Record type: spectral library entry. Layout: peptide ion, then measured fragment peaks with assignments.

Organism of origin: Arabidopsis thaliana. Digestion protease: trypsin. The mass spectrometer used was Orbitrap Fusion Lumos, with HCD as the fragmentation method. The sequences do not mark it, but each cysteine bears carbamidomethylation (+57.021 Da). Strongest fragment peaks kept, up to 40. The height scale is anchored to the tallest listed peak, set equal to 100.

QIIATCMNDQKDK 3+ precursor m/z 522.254
133.043	20	C(cam) immonium
147.113	19	y1
157.134	17	internal-IA-28
185.129	20	internal-IA
187.144	17	?
196.145	24	?
197.129	40	?
199.181	17	?
214.155	44	a2
224.140	17	b2-18
262.140	16	y2
338.208	15	b3-17
408.261	16	b4-18
430.682	31	?
451.205	16	?
474.199	27	?
491.297	17	?
501.267	19	y4-17
509.308	12	b5-18
516.250	64	p-18^3
516.585	68	p-18^3 13C
518.293	17	y4
519.721	45	y8^2
565.272	13	?
570.245	70	y9^2
596.759	23	y10-18^2
605.764	100	y10^2
633.321	20	y5
653.299	15	y11-18^2
662.305	48	y11^2
669.339	18	b6-18
676.300	18	?
730.338	16	y6-17
747.363	48	y6
780.364	24	?
816.393	20	?
860.361	19	?
878.403	44	y7
1038.432	23	y8
1139.477	15	y9
How sure: 99%

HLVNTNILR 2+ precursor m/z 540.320
110.071	53	H immonium
120.081	10	?
129.102	7	?
136.076	17	?
175.119	28	y1
199.181	7	?
223.156	57	a2
233.129	21	?
234.126	9	?
235.108	29	?
239.114	16	?
251.151	58	b2
261.124	14	?
263.103	8	?
272.135	7	?
310.152	13	?
332.209	13	b3-18
360.200	29	?
384.218	16	?
414.211	7	?
431.237	80	?
470.183	11	?
513.759	18	?
531.316	8	p-18^2
544.321	96	?
553.219	10	?
570.302	7	?
571.232	7	?
613.818	21	?
657.406	38	?
678.339	19	?
682.264	13	?
700.274	53	?
730.422	28	y6
820.465	12	?
829.491	100	y7
917.523	10	?
932.396	8	?
942.574	44	y8
960.389	27	?
How sure: 99%

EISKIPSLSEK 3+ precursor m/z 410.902
120.081	47	?
129.102	100	y1-18
130.087	20	y1-17
143.118	48	?
147.113	43	y1
173.129	31	?
175.119	21	?
177.103	41	?
197.129	53	?
214.119	18	?
215.139	33	a2
216.135	67	?
218.150	17	?
258.145	18	y2-18
329.182	17	?
329.220	17	internal-ISK
330.683	24	y6^2
347.193	16	?
363.188	38	y3
440.251	14	b4-18
458.254	17	?
476.272	19	y4
483.341	23	?
493.238	76	?
503.283	29	?
511.336	51	?
535.325	17	?
553.336	46	b5-18
559.291	14	?
563.306	37	y5
596.425	26	?
606.322	29	?
607.341	31	?
616.367	29	?
624.421	53	?
642.346	17	y6-18
650.352	18	?
660.357	72	y6
704.363	14	?
721.390	30	?
How sure: 99%

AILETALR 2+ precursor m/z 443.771
101.071	3	?
102.055	4	E immonium
110.071	7	?
120.081	10	?
129.066	3	?
129.102	15	?
130.086	3	?
136.076	10	?
143.118	6	?
147.113	7	?
157.097	4	?
157.134	86	a2
159.092	6	?
169.134	4	?
175.119	20	y1
185.129	36	b2
187.108	8	?
197.129	4	?
199.181	6	?
201.124	4	?
215.139	11	internal-LE-28
243.134	10	internal-LE
271.177	7	y2-17
288.204	5	y2
298.213	4	b3
344.237	3	?
358.710	3	?
359.241	5	y3
401.288	6	?
440.287	5	?
460.288	40	y4
520.292	6	?
531.305	6	?
571.322	8	y5-18
589.331	48	y5
630.368	5	?
684.403	4	y6-18
702.415	100	y6
729.476	4	?
773.433	4	?
How sure: 99%